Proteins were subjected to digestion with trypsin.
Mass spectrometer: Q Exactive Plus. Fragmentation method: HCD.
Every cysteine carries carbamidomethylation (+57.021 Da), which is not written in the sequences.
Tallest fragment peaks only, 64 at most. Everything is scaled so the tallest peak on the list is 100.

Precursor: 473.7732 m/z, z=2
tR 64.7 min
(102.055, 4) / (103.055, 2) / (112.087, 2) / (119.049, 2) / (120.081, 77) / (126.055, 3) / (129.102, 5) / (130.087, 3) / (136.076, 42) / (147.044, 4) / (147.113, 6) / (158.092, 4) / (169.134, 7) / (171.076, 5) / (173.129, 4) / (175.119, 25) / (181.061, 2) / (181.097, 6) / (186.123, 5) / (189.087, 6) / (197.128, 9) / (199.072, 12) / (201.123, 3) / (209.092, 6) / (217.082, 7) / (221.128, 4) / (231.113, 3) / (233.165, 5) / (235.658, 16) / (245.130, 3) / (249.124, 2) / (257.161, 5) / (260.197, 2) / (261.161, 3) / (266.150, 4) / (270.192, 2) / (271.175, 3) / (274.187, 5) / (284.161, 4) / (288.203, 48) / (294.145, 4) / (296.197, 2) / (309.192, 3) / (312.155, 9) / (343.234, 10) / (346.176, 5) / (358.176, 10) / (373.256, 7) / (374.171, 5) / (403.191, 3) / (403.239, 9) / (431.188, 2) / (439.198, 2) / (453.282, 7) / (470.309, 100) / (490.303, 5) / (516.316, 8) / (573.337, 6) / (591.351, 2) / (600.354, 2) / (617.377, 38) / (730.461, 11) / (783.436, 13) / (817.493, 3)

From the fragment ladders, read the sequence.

Precursor record: m/z 473.7732 | charge 2+ | neutral mass 945.532 Da.

y ladder (C-terminus first), start = water + proton (19.018):
y1 175.119: +156.101 = R
y2 274.187: +99.068 = V
y3 373.256: +99.069 = V
y4 470.309: +97.053 = P
y5 617.377: +147.068 = F
y6 730.461: +113.084 = L/I
y7 817.493: +87.032 = S
What remains between the final y ion and the whole peptide (MH+)? 129.05 = E

The spectrum matches ESIFPVVR, whose calculated mass is 945.528 Da. The ladders do not distinguish L from I.

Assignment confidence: 99%
Explained peaks:
a1: 102.055
imm R-17: 112.087
imm F: 120.081
y1-17: 158.092
internal PV-28: 169.134
internal SI-28: 173.129
y1: 175.119
a2: 189.087
internal PV: 197.128
b2-18: 199.072
internal SI: 201.123
b2: 217.082
internal IF-28: 233.165
y4^2+: 235.658
internal FP: 245.130
y2-17: 257.161
internal IF: 261.161
y2: 274.187
internal PVV: 296.197
y5^2+: 309.192
b3-18: 312.155
y3: 373.256
y4-17: 453.282
y4: 470.309
y5-17: 600.354
y5: 617.377
y6: 730.461
y7: 817.493